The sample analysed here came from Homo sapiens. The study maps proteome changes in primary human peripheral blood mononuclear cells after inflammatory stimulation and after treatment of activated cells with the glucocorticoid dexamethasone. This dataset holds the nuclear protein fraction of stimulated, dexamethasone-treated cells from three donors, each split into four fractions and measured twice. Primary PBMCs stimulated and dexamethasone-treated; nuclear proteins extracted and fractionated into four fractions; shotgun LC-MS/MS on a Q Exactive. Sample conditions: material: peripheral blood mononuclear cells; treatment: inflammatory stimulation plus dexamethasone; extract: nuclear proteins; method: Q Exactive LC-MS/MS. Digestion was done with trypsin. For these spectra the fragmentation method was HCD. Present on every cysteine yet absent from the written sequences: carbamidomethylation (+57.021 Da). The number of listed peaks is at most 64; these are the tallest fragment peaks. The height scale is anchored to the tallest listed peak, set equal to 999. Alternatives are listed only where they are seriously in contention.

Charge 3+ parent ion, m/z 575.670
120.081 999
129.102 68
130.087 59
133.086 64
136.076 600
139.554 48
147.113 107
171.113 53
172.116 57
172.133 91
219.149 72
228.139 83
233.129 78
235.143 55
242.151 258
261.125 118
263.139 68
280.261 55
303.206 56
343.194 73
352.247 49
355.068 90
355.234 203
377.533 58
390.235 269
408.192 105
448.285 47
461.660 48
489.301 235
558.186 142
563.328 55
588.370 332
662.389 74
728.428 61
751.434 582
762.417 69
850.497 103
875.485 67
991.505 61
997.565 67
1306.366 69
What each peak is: Imm-F at 120.081 | y1-H2O at 129.102 | y1-NH3 at 130.087 | Imm-Y at 136.076 | y1 at 147.113 | b2 at 171.113 | int(PY-CO) at 233.129 | int(VY-CO) at 235.143 | b3 at 242.151 | int(PY) at 261.125 | int(VY) at 263.139 | y3 at 303.206 | int(VVSG) at 343.194 | b4 at 355.234 | y4 at 390.235 | int(PYF) at 408.192 | y5 at 489.301 | y6 at 588.370 | b7 at 728.428 | y7 at 751.434 | y8 at 850.497 | y9 at 997.565
Match: IGALLPYFVYVVSGVK
Confidence: 0.99
PTMs: none
Chemical formula: C86H133N17O20
Matched intensity: 78%
Backbone bonds with an ion: 11 of 15
Species: Homo sapiens
Measured neutral mass: 1723.988 Da
Residues whose order the peaks leave open: I1-G2, L5-Y7, G14-V15